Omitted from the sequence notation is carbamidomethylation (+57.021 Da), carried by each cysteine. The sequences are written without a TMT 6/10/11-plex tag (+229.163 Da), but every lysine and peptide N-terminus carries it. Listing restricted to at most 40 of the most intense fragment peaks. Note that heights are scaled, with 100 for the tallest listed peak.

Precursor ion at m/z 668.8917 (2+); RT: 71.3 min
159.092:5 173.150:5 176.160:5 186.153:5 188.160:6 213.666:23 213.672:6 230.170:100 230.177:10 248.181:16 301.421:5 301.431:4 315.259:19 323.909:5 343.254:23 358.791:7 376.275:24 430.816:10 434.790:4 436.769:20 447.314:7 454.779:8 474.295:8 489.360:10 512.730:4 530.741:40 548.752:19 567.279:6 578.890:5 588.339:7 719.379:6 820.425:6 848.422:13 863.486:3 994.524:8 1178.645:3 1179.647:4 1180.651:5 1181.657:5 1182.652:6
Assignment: LMGGMEIK 0.99
Modifications: only the fixed ones; Precursor mass error: +2.1 ppm; Cleavages seen: 6 of 7; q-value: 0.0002; From protein: Protein OSCP1 (Oscp1, Q8BHW2); Residues: 292-299
Ions assigned:
intact tag	230.17
y1	376.28
b1	343.25
a1	315.26
b6	848.42
y2	489.36
y7	994.52
b2	474.30
b4	588.34
a6	820.43
b5	719.38
y6	863.49

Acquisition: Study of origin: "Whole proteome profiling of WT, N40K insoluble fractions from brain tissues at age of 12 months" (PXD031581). The material is from Mus musculus. Experimental condition: run type: fraction series; material: hippocampus; time: 12 months of age; extract: RIPA-insoluble fraction (8 M urea, 2% SDS); tmt mix: wild type and N40K transgenic; fraction: 25. Enzyme: trypsin. Note that the data were acquired on Q Exactive HF with HCD fragmentation.